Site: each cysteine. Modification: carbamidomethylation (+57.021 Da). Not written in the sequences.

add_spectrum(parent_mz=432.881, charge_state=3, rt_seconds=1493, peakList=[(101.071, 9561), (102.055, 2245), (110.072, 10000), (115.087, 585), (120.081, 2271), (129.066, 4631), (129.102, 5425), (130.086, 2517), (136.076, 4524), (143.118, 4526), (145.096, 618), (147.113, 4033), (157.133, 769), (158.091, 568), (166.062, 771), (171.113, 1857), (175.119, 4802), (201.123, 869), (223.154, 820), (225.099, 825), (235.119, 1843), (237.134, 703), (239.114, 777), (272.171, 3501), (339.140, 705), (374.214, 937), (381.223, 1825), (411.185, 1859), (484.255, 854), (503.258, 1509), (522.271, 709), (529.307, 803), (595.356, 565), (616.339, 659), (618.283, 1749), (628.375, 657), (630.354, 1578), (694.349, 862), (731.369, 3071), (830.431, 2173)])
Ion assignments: y1+ 175.119; y3+ 374.214; y4+ 503.258; y5+ 618.283; y6+ 731.369; y7+ 830.431; y8++ 484.255; b2+ 129.066; y1-NH3+ 158.091; b3-H2O+ 225.099; a2+ 101.071; internal HV 237.134; internal NSH 339.140; immonium E 102.055; immonium H 110.072
Suggested sequence: GANSHVLDEAQR
Conf.: very strong, 99%
Share of listed intensity explained: 50%
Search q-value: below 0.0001
Protein: CCT-beta (PANT1444_LOCUS19259, A0A7S0NE50)
Stretches of unproven order: G1-A2, N3-S4, A10-Q11

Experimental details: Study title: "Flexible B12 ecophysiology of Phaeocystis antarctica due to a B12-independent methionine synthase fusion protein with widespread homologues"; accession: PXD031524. The sample was taken from Phaeocystis antarctica. Enzyme: trypsin. Instrument: Q Exactive.